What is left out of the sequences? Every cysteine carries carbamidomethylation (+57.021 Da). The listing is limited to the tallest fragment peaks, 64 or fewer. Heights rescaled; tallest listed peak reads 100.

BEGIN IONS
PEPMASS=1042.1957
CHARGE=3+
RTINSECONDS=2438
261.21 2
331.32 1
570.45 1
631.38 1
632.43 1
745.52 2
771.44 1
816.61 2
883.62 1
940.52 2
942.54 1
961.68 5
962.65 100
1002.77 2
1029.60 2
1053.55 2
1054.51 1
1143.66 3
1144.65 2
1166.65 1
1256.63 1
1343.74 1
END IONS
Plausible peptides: {"SIPLEN(+0.98)GLAEDLIQTDASINSGNSGGPLVNK": "55%", "SIPLENGLAEDLIQTDASINSGNSGGPLVNK with an M+1 precursor": "15%", "anything else": "30%"}
Measured neutral mass: 3123.565 Da
Peaks accounted for (first sequence): {"261.21": "y2 +NK", "570.45": "y5 +PLV", "771.44": "y8 +SGG", "942.54": "y10 +GN", "1029.60": "y11 +S", "1143.66": "y12 +N", "1343.74": "y14 +SI", "1144.65": "y12 M+1"}

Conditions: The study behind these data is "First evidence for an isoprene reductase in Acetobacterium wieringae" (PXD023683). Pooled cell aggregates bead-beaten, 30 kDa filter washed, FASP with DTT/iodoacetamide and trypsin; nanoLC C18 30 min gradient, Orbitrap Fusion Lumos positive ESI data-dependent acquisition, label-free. Conditions of this sample: organism: enrichment culture (Acetobacterium wieringae and Comamonas sp.); material: cells; medium: H2/bicarbonate minimal medium; treatment: isoprene; time: 10 days. The digest was prepared with trypsin. The mass spectrometer used was Orbitrap Fusion Lumos, with HCD as the fragmentation method. Fragment m/z values are accurate only to about 0.5.